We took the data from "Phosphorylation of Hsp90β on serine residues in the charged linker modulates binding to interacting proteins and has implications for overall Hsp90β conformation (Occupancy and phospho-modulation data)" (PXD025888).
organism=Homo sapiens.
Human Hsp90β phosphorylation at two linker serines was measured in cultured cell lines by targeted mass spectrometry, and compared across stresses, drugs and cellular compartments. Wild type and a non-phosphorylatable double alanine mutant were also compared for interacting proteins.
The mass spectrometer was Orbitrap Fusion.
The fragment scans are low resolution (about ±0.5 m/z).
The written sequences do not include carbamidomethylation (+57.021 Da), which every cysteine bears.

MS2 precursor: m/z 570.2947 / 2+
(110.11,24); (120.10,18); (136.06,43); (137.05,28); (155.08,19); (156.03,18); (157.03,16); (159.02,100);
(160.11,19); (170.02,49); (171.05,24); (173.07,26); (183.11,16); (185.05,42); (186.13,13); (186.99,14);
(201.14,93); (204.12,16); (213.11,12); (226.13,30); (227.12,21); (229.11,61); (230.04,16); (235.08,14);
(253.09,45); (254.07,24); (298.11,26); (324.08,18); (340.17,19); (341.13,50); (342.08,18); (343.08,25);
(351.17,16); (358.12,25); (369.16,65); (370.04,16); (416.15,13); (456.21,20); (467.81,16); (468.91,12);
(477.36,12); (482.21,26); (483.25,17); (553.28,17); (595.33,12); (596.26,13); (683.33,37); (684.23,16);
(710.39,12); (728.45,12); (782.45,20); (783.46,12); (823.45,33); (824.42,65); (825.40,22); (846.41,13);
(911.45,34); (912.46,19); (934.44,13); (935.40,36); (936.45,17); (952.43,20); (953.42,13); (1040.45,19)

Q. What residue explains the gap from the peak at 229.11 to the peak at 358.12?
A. Spacing 129.01 -> glutamate (E), residue mass 129.04.

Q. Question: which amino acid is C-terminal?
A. Lysine (K)

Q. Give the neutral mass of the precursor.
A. From (m/z − 1.00728) × 2 we get 1138.575 Da.

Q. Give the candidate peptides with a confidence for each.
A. VEEVLNDWK(+8)
Confidence in the match: confident, 99%

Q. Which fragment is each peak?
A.
immonium W	159.02
a2	201.14
b2	229.11
y2	341.13
y5	683.33
y7	911.45
b3	358.12
y3	456.21
y6	782.45
y8	1040.45
b3-H2O	340.17
y7 13C	912.46
y1	155.08
y6 13C	783.46

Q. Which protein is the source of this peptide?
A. Rab3 GTPase-activating protein catalytic subunit (RAB3GAP1, Q15042), residues 30 to 38.

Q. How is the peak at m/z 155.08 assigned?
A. The annotation at m/z 155.08 is y1, which stands for the last residue (K), charge 1+.

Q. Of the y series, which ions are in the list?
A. y1, y2, y3, y5, y6, y7 and y8.

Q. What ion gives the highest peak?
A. The peak at m/z 159.02 is immonium W: the immonium ion of tryptophan.